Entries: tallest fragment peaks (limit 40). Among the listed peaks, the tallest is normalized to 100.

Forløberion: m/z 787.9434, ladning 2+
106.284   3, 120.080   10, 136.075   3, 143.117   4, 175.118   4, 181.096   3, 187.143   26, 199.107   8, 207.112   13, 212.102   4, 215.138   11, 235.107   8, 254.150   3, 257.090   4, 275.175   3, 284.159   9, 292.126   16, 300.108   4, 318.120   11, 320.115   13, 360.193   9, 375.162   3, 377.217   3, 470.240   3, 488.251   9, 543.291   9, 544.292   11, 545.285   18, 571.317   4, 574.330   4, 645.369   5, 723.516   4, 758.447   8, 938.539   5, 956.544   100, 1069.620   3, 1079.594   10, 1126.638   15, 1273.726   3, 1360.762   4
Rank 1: TLSFGLPTLATLAGGR - 99%
Molecular formula: C71H119N19O21
Error: -6.7 ppm
Share of listed intensity explained: 70%
Species: Streptomyces coelicolor
Residues the ladder does not order: T1-L2, P7-T8, T11-L12, A13-G15
Interpreted peaks: 120.080 F immonium, 175.118 y1, 181.096 internal-PT-H2O, 187.143 a2, 199.107 internal-PT, 207.112 internal-SF-CO, 215.138 b2, 235.107 internal-SF, 284.159 b3-H2O, 292.126 internal-SFG, 360.193 y4, 488.251 b5-H2O, 574.330 y6, 645.369 y7, 758.447 y8, 938.539 y10-H2O, 956.544 y10, 1069.620 y11, 1126.638 y12, 1273.726 y13, 1360.762 y14

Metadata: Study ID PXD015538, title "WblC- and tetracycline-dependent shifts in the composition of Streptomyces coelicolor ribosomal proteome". Taxonomy: Streptomyces coelicolor A3(2). Sample details: strain: A3(2); material: 70S ribosome fraction; genotype: wild type; treatment: untreated. Cleavage enzyme: trypsin. Instrument: Q Exactive (fragmentation by HCD).